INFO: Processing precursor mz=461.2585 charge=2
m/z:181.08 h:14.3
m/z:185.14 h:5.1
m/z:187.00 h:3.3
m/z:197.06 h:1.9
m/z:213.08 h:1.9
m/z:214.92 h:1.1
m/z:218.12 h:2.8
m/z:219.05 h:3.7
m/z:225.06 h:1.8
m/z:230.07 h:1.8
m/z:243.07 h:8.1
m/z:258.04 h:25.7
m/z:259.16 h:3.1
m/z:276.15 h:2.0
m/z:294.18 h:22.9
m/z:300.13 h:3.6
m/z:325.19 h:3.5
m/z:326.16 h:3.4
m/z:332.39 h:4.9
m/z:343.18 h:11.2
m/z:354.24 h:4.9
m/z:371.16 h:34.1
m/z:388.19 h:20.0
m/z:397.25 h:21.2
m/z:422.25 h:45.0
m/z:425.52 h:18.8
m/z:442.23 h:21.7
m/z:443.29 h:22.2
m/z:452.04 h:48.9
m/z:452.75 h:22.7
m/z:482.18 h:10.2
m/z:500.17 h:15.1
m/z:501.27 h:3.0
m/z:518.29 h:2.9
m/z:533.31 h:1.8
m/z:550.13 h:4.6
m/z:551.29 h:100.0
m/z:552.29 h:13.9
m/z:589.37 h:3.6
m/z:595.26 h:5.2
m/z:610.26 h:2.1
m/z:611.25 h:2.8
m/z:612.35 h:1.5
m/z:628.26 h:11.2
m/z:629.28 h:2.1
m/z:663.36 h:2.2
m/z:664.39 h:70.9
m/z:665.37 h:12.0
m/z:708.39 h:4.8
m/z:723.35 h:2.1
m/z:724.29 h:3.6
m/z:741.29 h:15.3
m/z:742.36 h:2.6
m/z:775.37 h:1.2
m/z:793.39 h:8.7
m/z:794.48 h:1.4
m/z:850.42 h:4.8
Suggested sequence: EAVAEQIR(+6.02)
Confidence: tentative, 60%
Competing matches: EAVEAQIR(+6.02) (doubtful, 5%); other (doubtful, 35%)
Peak labels under the best match: y1 = 181.08; y2 = 294.18; b3 = 300.13; a4 = 343.18; b4 = 371.16; y3 = 422.25; p-H2O²⁺ = 452.04; b5-H2O = 482.18; b5 = 500.17; b5 M+1 = 501.27; y4-H2O = 533.31; y4 = 551.29; y4 M+1 = 552.29; b6-H2O = 610.26; b6-NH3 = 611.25; b6-NH3 M+1 = 612.35; b6 = 628.26; b6 M+1 = 629.28; b7-H2O = 723.35; b7-NH3 = 724.29; b7 = 741.29; b7 M+1 = 742.36

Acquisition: Sampled organism(s): Homo sapiens. Proteolysis was carried out with trypsin. MS/MS acquired on LTQ Orbitrap Velos. The fragment scans are low resolution (about ±0.5 m/z).